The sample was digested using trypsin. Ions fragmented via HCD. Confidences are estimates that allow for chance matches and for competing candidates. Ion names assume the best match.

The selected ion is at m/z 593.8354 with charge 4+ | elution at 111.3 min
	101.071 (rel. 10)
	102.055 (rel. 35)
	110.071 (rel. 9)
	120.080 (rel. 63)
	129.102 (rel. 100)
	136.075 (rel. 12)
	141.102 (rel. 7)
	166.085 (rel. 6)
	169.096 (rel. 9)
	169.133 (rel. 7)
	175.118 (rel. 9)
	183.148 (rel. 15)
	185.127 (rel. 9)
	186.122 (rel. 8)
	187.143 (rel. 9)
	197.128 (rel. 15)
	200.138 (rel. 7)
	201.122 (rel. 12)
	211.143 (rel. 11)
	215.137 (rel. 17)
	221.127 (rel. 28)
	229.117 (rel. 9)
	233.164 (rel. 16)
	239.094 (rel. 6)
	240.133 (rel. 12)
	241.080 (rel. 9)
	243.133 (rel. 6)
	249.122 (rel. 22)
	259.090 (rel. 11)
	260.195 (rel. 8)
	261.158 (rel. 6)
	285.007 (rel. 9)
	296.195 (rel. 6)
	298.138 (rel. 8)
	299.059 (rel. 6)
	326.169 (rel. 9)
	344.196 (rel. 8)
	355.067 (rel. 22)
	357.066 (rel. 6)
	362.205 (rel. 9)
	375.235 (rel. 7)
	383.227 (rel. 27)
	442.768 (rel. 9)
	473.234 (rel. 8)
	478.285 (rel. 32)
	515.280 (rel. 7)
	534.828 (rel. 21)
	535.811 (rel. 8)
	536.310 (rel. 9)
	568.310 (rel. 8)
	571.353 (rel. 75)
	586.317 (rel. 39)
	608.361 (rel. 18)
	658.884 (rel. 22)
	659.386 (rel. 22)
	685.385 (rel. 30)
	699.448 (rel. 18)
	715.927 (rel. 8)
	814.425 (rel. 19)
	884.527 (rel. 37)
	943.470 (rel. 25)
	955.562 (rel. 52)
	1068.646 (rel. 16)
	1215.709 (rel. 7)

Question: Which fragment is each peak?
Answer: 101.071 is imm. Q, 102.055 is imm. E, 120.080 is imm. F, 169.133 is internal PV-28, 175.118 is y1, 185.127 is internal AI, 187.143 is internal LT-28, 197.128 is internal PV, 200.138 is b2, 201.122 is internal VT, 215.137 is internal LT, 221.127 is internal TF-28, 229.117 is internal ID, 233.164 is internal FI-28, 241.080 is internal EE-18, 243.133 is internal EL, 249.122 is internal TF, 259.090 is internal EE, 261.158 is internal FI, 296.195 is b3-17, 344.196 is internal LTF-18, 362.205 is internal LTF, 375.235 is y3, 442.768 is y8(2+), 478.285 is y9(2+), 515.280 is b5, 534.828 is y10(2+), 568.310 is b6-18, 571.353 is y5, 586.317 is b6, 608.361 is y11(2+), 658.884 is y12(2+), 659.386 is y12(2+) M+1, 685.385 is b7, 699.448 is y6, 814.425 is b8, 884.527 is y8, 943.470 is b9, 955.562 is y9, 1068.646 is y10, 1215.709 is y11

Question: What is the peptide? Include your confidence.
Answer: KAIDSAVEELTFIAGQKPVVTR [0.99]

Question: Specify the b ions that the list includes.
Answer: b2, b5, b6, b7, b8 and b9.